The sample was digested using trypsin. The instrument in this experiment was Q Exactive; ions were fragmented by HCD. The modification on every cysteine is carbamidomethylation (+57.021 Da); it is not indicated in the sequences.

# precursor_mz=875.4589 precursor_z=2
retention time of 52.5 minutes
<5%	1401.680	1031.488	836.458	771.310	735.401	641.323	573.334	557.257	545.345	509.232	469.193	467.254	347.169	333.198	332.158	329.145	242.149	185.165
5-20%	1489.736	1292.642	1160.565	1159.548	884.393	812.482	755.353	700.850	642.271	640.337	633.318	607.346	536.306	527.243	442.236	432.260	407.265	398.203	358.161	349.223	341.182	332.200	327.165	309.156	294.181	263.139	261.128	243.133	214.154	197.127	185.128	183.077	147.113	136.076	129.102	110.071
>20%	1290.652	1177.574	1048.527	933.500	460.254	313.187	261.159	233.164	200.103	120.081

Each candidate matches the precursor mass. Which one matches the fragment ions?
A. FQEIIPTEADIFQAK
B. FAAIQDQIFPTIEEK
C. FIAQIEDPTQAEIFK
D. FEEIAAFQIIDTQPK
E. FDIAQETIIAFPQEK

C, sequence FIAQIEDPTQAEIFK.

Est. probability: 0.99
Identified fragments:
Imm-F	120.08
y1-H2O	129.10
y1	147.11
int IA	185.13
int AQ	200.10
int QI-CO	214.15
a2	233.16
int QI	242.15
int IE	243.13
b2	261.16
y2	294.18
int PTQ-H2O	309.16
int IAQ	313.19
int PTQ	327.17
int QAE	329.15
b3	332.20
int IED	358.16
int PTQA	398.20
y3	407.27
a4	432.26
b4	460.25
y8++	467.25
int PTQAE	527.24
y4	536.31
a5	545.35
b5	573.33
y5	607.35
y12-H2O++	700.85
y6	735.40
y8	933.50
y9	1048.53
y10-H2O	1159.55
y10	1177.57
y11	1290.65
y12-NH3	1401.68
y13	1489.74